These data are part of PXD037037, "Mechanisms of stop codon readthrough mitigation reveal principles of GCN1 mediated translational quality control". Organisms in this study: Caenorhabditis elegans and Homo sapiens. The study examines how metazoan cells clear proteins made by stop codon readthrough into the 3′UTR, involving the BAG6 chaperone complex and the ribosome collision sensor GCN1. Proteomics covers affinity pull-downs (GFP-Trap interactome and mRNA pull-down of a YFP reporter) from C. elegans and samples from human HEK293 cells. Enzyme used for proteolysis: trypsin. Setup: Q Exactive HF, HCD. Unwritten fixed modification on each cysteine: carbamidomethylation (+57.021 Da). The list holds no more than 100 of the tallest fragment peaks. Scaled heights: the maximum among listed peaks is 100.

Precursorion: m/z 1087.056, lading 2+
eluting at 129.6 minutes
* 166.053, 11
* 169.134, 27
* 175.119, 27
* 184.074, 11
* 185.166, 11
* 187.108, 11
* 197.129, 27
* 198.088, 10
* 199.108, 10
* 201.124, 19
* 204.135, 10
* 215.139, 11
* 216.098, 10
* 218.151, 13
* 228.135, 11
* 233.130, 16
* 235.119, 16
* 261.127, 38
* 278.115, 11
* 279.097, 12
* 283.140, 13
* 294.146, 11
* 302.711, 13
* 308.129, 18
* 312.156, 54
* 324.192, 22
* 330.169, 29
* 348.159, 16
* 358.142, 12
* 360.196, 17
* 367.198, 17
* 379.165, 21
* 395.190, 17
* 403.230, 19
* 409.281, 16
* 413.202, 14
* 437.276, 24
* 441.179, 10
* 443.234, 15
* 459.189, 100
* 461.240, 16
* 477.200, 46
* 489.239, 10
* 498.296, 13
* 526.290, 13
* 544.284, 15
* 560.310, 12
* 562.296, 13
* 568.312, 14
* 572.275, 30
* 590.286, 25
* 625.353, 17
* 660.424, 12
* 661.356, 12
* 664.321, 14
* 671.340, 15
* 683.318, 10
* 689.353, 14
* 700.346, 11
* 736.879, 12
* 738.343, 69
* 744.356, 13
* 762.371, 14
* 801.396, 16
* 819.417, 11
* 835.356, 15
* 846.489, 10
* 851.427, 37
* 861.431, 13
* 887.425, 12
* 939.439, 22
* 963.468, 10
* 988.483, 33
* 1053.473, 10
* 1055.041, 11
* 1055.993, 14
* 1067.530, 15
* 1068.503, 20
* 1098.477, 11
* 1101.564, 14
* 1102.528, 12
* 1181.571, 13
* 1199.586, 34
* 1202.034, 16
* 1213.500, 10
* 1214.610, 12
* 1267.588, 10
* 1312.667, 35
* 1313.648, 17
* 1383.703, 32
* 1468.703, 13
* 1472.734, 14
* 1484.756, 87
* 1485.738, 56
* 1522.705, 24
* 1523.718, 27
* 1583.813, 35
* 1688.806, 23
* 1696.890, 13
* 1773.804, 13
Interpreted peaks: y2 +AK at 218.15, y4 +NA at 403.23, y7 +GYD at 738.34, y8 +I at 851.43, y9 +H at 988.48, y11 +NP at 1199.59, y12 +L at 1312.67, y13 +A at 1383.70, y14 +T at 1484.76, y15 +V at 1583.81, y16 +L at 1696.89, b3 +ESL at 330.17, b4 +M[Oxidation] at 477.20, b5 +L at 590.29, b6 +V at 689.35, b8 +TA at 861.43, y2-NH3 at 201.12, y10-H2O at 1067.53, y10-NH3 at 1068.50, y11-H2O at 1181.57, b3-H2O at 312.16, b4-CH4SO at 413.20, b4-H2O at 459.19, b5-CH4SO at 526.29, b5-H2O at 572.28, b6-CH4SO at 625.35, b6-H2O at 671.34, b15-H2O²⁺ at 819.42, a6 at 661.36, int(LN) at 228.14, int(LM[Oxidation]-CO) at 233.13, int(PH) at 235.12, int(LM[Oxidation]) at 261.13, int(YD) at 279.10, int(SLM[Oxidation]) at 348.16, int(M[Oxidation]LV) at 360.20, int(SLM[Oxidation]L) at 461.24, int(PHIGYD) at 683.32
Sequences that fit:
1. ESLM[Oxidation]LVTALNPHIGYDNAAK (99%)
Elemental formula: C95H153N25O31S | Share of listed intensity explained: 52% | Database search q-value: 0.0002 | Source protein: Probable fumarate hydratase, mitochondrial (fum-1, O17214) | Residues: 442-461 | Neutral mass: 2172.097 Da | Stretches of unproven order: E1-L3, N10-P11, G14-D16, N17-A18, A19-K20